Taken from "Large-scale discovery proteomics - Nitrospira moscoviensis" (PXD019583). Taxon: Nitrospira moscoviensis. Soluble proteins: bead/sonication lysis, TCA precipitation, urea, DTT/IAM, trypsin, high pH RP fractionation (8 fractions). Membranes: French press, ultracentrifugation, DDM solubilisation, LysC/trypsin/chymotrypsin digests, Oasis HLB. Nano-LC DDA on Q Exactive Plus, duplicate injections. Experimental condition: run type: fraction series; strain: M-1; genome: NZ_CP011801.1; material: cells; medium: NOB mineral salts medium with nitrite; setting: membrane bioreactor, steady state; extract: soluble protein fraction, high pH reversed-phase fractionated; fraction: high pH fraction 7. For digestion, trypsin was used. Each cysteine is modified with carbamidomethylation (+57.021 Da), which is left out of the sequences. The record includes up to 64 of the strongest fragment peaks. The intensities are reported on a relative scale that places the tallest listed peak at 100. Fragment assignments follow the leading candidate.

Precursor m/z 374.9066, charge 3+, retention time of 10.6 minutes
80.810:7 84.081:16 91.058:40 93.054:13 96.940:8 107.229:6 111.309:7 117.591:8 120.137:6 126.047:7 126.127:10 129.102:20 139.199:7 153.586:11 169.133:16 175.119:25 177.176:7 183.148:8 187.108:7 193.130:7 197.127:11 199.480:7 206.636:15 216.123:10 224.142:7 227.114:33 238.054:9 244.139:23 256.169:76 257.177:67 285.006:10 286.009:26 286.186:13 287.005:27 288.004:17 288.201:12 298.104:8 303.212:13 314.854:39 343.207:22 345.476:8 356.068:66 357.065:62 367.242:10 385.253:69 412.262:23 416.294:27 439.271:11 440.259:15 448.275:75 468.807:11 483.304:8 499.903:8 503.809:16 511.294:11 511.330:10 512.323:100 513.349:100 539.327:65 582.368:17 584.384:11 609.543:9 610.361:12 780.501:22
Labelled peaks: 84.081 is immonium K-NH3, 129.102 is y_1-H2O, 187.108 is b_2, 257.177 is y_4²⁺, 286.186 is y_2-NH3, 303.212 is y_2, 343.207 is b_3, 367.242 is internal PIR, 412.262 is a_4, 416.294 is y_3, 440.259 is b_4, 468.807 is y_8²⁺, 503.809 is y_9-NH3²⁺, 511.330 is a_5, 512.323 is y_9²⁺, 513.349 is y_4, 539.327 is b_5, 582.368 is a_6, 584.384 is y_5, 610.361 is b_6, 780.501 is y_7
First choice: VSRPVAPIRK
Confidence in the match: 99%
Alternatives: none close
Elemental formula: C50H91N17O12
Precursor mass error: -4.7 ppm
Share of listed intensity explained: 41%
Bond coverage: 8 of 9
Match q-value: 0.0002
Protein: Uncharacterized protein (NITMOv2_1336, A0A0K2GA63)
Protein's organism: Nitrospira moscoviensis
Residues the ladder does not order: R9-K10